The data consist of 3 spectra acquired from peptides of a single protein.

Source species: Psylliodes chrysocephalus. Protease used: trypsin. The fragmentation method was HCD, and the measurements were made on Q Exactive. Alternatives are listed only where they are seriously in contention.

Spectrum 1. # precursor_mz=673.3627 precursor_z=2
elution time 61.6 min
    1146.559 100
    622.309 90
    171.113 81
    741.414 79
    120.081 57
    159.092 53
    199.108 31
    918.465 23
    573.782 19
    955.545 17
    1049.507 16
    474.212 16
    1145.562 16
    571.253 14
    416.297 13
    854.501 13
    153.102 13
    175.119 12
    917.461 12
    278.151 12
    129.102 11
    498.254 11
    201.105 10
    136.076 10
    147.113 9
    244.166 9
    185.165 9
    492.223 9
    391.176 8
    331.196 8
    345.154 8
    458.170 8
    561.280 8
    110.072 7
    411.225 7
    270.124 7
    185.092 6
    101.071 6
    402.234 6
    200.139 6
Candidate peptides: {"FGWTIPIEASPK": "secure"}
Peak identities:
    1146.559 100 "unassigned"
    622.309 90 "unassigned"
    171.113 81 "unassigned"
    741.414 79 "y7"
    120.081 57 "immonium F"
    159.092 53 "immonium W"
    199.108 31 "unassigned"
    918.465 23 "unassigned"
    573.782 19 "unassigned"
    955.545 17 "y9"
    1049.507 16 "unassigned"
    474.212 16 "b4-H2O"
    1145.562 16 "unassigned"
    571.253 14 "unassigned"
    416.297 13 "unassigned"
    854.501 13 "y8"
    153.102 13 "unassigned"
    175.119 12 "unassigned"
    917.461 12 "unassigned"
    278.151 12 "unassigned"
    129.102 11 "y1-H2O"
    498.254 11 "internal PIEAS"
    201.105 10 "unassigned"
    136.076 10 "unassigned"
    147.113 9 "y1"
    244.166 9 "y2"
    185.165 9 "unassigned"
    492.223 9 "b4"
    391.176 8 "b3"
    331.196 8 "y3"
    345.154 8 "internal GWT"
    458.170 8 "unassigned"
    561.280 8 "unassigned"
    110.072 7 "unassigned"
    411.225 7 "internal PIEA"
    270.124 7 "unassigned"
    185.092 6 "unassigned"
    101.071 6 "unassigned"
    402.234 6 "y4"
    200.139 6 "unassigned"

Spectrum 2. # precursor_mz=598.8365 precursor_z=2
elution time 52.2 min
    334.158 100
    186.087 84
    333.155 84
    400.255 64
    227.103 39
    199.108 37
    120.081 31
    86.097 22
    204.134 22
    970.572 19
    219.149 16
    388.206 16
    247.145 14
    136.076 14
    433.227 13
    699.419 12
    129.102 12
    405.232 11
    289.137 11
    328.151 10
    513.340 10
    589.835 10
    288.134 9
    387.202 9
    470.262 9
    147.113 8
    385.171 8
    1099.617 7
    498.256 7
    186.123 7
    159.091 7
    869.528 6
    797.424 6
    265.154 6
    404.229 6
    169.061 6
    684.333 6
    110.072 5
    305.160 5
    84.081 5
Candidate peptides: {"PETGIWLPVGK": "secure"}
Peak identities:
    334.158 100 "unassigned"
    186.087 84 "unassigned"
    333.155 84 "unassigned"
    400.255 64 "y4"
    227.103 39 "b2"
    199.108 37 "a2"
    120.081 31 "unassigned"
    86.097 22 "immonium L/I"
    204.134 22 "y2"
    970.572 19 "y9"
    219.149 16 "unassigned"
    388.206 16 "unassigned"
    247.145 14 "unassigned"
    136.076 14 "unassigned"
    433.227 13 "unassigned"
    699.419 12 "y6"
    129.102 12 "y1-H2O"
    405.232 11 "unassigned"
    289.137 11 "unassigned"
    328.151 10 "b3"
    513.340 10 "y5"
    589.835 10 "prec-H2O^2"
    288.134 9 "unassigned"
    387.202 9 "unassigned"
    470.262 9 "a5"
    147.113 8 "y1"
    385.171 8 "b4"
    1099.617 7 "y10"
    498.256 7 "b5"
    186.123 7 "y2-H2O"
    159.091 7 "immonium W"
    869.528 6 "y8"
    797.424 6 "b7"
    265.154 6 "unassigned"
    404.229 6 "unassigned"
    169.061 6 "unassigned"
    684.333 6 "b6"
    110.072 5 "unassigned"
    305.160 5 "unassigned"
    84.081 5 "immonium K-NH3"

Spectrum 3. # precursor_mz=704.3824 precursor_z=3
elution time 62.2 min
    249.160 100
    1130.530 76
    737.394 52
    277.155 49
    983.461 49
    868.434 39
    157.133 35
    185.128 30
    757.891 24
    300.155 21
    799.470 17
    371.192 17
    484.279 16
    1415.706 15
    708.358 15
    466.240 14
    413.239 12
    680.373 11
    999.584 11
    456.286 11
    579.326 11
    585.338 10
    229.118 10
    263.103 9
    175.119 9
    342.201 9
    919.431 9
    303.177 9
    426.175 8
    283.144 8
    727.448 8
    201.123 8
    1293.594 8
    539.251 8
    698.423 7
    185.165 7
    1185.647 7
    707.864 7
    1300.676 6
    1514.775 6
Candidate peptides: {"ALADLIVN[Deamidated]DGESLTLTTHVK": "secure"}
Peak identities:
    249.160 100 "unassigned"
    1130.530 76 "unassigned"
    737.394 52 "unassigned"
    277.155 49 "unassigned"
    983.461 49 "unassigned"
    868.434 39 "unassigned"
    157.133 35 "a2"
    185.128 30 "b2"
    757.891 24 "y14^2"
    300.155 21 "internal LAD"
    799.470 17 "y7"
    371.192 17 "b4"
    484.279 16 "b5"
    1415.706 15 "y13"
    708.358 15 "y13^2"
    466.240 14 "unassigned"
    413.239 12 "internal LADL"
    680.373 11 "unassigned"
    999.584 11 "y9"
    456.286 11 "a5"
    579.326 11 "unassigned"
    585.338 10 "y5"
    229.118 10 "unassigned"
    263.103 9 "unassigned"
    175.119 9 "unassigned"
    342.201 9 "internal DLI"
    919.431 9 "unassigned"
    303.177 9 "unassigned"
    426.175 8 "unassigned"
    283.144 8 "unassigned"
    727.448 8 "unassigned"
    201.123 8 "unassigned"
    1293.594 8 "unassigned"
    539.251 8 "unassigned"
    698.423 7 "y6"
    185.165 7 "unassigned"
    1185.647 7 "y11"
    707.864 7 "unassigned"
    1300.676 6 "y12"
    1514.775 6 "y14"

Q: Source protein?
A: non-specific serine/threonine protein kinase (PSYICH_LOCUS4557, A0A9P0CR31).